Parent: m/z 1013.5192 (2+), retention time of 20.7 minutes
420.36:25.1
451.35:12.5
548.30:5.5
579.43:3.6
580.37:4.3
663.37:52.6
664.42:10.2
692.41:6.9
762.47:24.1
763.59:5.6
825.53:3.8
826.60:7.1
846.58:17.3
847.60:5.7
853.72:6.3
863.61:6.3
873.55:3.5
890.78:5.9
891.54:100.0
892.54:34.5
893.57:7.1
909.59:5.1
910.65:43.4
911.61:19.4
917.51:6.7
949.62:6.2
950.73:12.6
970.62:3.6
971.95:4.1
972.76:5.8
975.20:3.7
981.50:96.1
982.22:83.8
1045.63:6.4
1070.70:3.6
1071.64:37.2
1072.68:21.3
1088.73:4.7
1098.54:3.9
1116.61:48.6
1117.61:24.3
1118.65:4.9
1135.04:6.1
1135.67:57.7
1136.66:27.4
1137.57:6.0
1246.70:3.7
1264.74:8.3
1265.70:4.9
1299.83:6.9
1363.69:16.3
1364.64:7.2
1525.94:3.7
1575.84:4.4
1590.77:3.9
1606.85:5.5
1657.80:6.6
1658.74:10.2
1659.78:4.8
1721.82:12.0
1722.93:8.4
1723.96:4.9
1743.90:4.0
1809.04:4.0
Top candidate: [iTRAQ8plex]-DQDVEPGAPSM[Oxidation]GAK[iTRAQ8plex]
Certainty: confident, 99%
Modified residues: an iTRAQ 8-plex tag on the N-terminus, oxidation on M11 and an iTRAQ 8-plex tag on K14
Molecular formula: C71[13C]14H140N22[15N]2O30S
Matched intensity: 63%
Bonds covered: 9 of 13
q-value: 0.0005
Ions assigned:
ion	m/z
b5	891.54
y7	981.50
y9	1135.67
b3	663.37
b8	1116.61
y6	910.65
b5 isotope	892.54
y9 isotope	1136.66
b1	420.36
b4	762.47
y6 isotope	911.61
y11	1363.69
y1	451.35
b3 isotope	664.42
y10	1264.74
y11 isotope	1364.64
b7	1045.63
a5	863.61
b4 isotope	763.59
b2	548.30
y13	1606.85
y10 isotope	1265.70
b13	1575.84
b8-H2O	1098.54
y10-H2O	1246.70
b6-H2O	970.62
y3	579.43
b5-H2O	873.55

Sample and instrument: Sample origin: Rattus rattus. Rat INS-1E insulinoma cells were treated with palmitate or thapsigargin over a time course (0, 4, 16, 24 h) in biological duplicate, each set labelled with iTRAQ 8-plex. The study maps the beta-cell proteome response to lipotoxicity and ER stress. Sample details: material: INS-1E insulinoma cells; strain: INS-1E. Digestion: trypsin. The instrument was LTQ Orbitrap Velos, and the fragmentation method was CID. Fragment m/z values are accurate only to about 0.5.